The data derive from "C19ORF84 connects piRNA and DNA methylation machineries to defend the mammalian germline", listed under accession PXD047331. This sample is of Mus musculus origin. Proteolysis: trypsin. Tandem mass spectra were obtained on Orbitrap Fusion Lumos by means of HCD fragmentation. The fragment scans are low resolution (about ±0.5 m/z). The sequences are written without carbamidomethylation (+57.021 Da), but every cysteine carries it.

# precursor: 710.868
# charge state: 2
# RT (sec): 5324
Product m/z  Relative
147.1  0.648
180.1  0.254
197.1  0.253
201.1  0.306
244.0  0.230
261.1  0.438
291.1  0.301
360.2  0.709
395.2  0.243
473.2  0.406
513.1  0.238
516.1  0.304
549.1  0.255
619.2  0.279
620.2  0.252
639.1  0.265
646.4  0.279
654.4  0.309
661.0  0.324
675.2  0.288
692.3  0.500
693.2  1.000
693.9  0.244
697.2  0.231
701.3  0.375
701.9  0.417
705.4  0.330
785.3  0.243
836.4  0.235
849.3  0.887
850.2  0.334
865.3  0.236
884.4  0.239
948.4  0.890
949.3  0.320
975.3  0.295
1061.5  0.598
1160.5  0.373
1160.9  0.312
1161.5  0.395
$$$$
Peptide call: LM(+15.99)VLVNNVEM(+15.99)AR - fairly high, 90%
Modifications: oxidation on M2 and oxidation on M10; Molecular formula: C59H105N17O19S2; Cleavages seen: 5 of 11; Source protein: DNA polymerase delta catalytic subunit (Pold1, P52431); Residues: 524-535; Taxon: Mus musculus
Fragment matches: 849.3: y7 | 948.4: y8 | 1061.5: y9 | 1160.5: y10 | 654.4: y11^2 | 261.1: b2 | 360.2: b3 | 473.2: b4 | 244.0: b2-17 | 701.9: precursor-18^2 | 850.2: y7 13C | 949.3: y8 13C